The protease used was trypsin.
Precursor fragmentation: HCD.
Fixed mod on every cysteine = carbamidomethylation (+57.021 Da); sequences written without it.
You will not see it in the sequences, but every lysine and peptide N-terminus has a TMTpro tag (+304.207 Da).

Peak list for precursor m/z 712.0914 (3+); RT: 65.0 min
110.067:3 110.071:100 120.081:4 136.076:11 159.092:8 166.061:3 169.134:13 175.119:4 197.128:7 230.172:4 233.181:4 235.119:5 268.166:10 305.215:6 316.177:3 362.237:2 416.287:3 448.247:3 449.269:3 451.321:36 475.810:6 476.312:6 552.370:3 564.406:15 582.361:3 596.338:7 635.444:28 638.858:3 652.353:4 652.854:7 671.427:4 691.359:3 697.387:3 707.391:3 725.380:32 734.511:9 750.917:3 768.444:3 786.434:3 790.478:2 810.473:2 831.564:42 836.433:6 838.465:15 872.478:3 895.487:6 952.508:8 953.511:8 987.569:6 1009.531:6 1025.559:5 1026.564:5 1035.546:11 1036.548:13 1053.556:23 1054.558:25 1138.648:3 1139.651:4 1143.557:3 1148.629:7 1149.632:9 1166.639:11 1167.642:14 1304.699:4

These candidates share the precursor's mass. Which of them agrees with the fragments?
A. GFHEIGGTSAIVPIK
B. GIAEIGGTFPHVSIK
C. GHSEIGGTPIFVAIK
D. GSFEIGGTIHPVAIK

D, namely GSFEIGGTIHPVAIK. b and y ions matched: 3 for A, 3 for B, 5 for C and 16 for D.

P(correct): 0.99
Peak labels:
110.071 → imm H
120.081 → imm F
169.134 → int(PV-CO)
197.128 → int(PV)
235.119 → int(HP)
268.166 → int(PVA)
305.215 → whole tag
362.237 → b1
416.287 → y5^2
449.269 → b2
451.321 → y1
564.406 → y2
596.338 → b3
635.444 → y3
652.353 → b10^2
697.387 → a4
725.380 → b4
734.511 → y4
810.473 → a5
831.564 → y5
838.465 → b5
895.487 → b6
952.508 → b7
953.511 → b7 13C
1025.559 → a8
1026.564 → a8 13C
1035.546 → b8-H2O
1036.548 → b8-H2O 13C
1053.556 → b8
1054.558 → b8 13C
1138.648 → a9
1139.651 → a9 13C
1148.629 → b9-H2O
1149.632 → b9-H2O 13C
1166.639 → b9
1167.642 → b9 13C